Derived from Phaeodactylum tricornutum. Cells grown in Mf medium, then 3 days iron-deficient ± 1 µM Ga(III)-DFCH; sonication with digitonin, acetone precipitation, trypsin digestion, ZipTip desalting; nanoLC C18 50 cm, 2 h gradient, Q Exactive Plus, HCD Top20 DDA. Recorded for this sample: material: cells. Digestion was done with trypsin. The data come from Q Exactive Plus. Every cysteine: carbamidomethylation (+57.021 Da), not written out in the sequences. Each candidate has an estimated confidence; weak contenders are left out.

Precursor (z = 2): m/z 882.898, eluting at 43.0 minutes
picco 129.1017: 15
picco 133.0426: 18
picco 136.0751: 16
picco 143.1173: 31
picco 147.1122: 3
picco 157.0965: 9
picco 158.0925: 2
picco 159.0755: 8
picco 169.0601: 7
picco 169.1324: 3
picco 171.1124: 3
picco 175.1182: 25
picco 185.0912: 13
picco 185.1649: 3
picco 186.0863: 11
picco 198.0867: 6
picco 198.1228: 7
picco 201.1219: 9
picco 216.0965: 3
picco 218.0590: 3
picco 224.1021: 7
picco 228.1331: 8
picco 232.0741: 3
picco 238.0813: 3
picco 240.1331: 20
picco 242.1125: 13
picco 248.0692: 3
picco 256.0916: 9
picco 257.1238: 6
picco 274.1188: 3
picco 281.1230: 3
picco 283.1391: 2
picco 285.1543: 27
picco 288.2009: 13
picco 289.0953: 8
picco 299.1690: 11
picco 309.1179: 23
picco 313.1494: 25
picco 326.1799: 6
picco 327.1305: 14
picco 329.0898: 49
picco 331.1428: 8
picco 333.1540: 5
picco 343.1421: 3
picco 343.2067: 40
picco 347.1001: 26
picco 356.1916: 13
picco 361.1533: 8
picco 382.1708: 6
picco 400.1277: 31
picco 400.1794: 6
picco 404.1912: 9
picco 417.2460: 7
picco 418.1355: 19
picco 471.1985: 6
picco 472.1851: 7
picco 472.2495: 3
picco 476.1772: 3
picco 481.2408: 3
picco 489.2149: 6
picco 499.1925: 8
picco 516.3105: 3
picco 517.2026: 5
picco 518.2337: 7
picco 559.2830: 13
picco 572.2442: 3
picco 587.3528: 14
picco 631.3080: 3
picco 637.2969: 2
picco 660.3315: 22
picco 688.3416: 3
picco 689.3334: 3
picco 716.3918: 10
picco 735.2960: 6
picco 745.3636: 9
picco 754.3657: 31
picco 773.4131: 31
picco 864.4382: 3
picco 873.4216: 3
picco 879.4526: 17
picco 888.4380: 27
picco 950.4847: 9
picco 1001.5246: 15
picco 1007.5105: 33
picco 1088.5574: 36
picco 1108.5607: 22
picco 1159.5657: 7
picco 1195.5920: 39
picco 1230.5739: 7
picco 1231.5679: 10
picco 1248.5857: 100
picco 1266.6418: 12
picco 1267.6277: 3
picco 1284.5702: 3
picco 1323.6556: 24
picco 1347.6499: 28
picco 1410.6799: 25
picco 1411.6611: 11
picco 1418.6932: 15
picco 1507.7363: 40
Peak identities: y1 +R = 175.1182 | y3 +PA = 343.2067 | y4 +E = 472.2495 | y5 +S = 559.2830 | y6 +T = 660.3315 | y7 +L = 773.4131 | y8 +D = 888.4380 | y9 +L = 1001.5246 | y10 +S = 1088.5574 | y11 +C = 1248.5857 | y12 +V = 1347.6499 | y13 +A = 1418.6932 | b3 +EGC = 347.1001 | b4 +A = 418.1355 | b5 +V = 517.2026 | y1-NH3 = 158.0925 | y3-NH3 = 326.1799 | y11-H2O = 1230.5739 | y11-NH3 = 1231.5679 | b2-H2O = 169.0601 | b3-H2O = 329.0898 | b4-H2O = 400.1277 | b5-H2O = 499.1925 | a2 = 159.0755 | internal AV-CO = 143.1173 | internal AV = 171.1124 | internal SL = 201.1219 | internal GC = 218.0590 | internal CA = 232.0741 | internal CS = 248.0692 | internal GCA = 289.0953 | internal CAV = 331.1428 | internal CSL-H2O = 343.1421 | internal CSL = 361.1533 | internal CSLD = 476.1772 | C(cam) immonium = 133.0426
Possible identities:
1. EGCAVCSLDLTSEPAR, 99%
Mods: only the fixed ones; Elemental formula: C70H117N21O28S2; Calculated monoisotopic mass: 1763.7818 Da; Intensity explained: 48%; Cleavages seen: 12 of 15; From protein: Uncharacterized protein (PHATR_10319, B5Y4R1); Location: 339-354; Taxon: Phaeodactylum tricornutum; Neutral mass: 1763.781 Da; Stretches of unproven order: E1-C3, P14-A15
Probably mixed in: ASVPSGASTGAYEAVELR, 2+, precursor 882.94. Ions: y2 = 288.2009 | y3 = 417.2460 | y4 = 516.3105 | y5 = 587.3528 | y6 = 716.3918 | y7 = 879.4526 | y8 = 950.4847 | y9 = 1007.5105 | y10 = 1108.5607 | y11 = 1195.5920 | y13 = 1323.6556 | y14 = 1410.6799 | y15 = 1507.7363